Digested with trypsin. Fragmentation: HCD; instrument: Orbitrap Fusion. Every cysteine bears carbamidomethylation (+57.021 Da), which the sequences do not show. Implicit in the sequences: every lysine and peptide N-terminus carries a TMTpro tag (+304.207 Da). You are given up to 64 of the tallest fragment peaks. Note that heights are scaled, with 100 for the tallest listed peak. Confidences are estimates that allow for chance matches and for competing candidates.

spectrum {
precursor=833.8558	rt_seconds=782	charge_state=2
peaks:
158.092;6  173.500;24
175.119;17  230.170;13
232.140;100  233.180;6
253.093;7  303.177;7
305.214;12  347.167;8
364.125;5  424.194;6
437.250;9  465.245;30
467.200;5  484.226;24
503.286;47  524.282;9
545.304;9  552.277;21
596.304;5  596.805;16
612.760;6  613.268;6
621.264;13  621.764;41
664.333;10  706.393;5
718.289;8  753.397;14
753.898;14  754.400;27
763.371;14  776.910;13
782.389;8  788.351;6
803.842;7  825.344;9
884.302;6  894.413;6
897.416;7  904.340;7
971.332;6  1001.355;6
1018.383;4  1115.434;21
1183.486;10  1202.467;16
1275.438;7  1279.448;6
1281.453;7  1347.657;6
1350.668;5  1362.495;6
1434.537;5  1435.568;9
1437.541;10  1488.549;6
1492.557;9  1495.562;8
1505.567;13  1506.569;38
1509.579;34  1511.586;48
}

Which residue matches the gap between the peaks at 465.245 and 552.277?
Here the gap is 87.032, a match for serine (S) with its residue mass of 87.032.

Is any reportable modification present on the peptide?
No.

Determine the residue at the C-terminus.
Arginine, written R.

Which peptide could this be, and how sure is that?
CSPNMCEHDGR (99%)

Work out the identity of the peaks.
175.119: y1 +R; 232.140: y2 +G; 347.167: y3 +D; 484.226: y4 +H; 613.268: y5 +E; 904.340: y7 +MC; 1018.383: y8 +N; 1115.434: y9 +P; 1202.467: y10 +S; 465.245: b1 +C; 552.277: b2 +S; 763.371: b4 +PN; 894.413: b5 +M; 1183.486: b7 +CE; 1435.568: b9 +HD; 718.289: b9^2; 158.092: y1-17; 467.200: y4-17; 1001.355: y8-17; 437.250: a1; 524.282: a2; 825.344: precursor-17^2; 305.214: cleaved tag

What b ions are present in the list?
b1, b2, b4, b5, b7 and b9.

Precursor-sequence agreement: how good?
-0.7 ppm, based on a calculated m/z of 833.8564.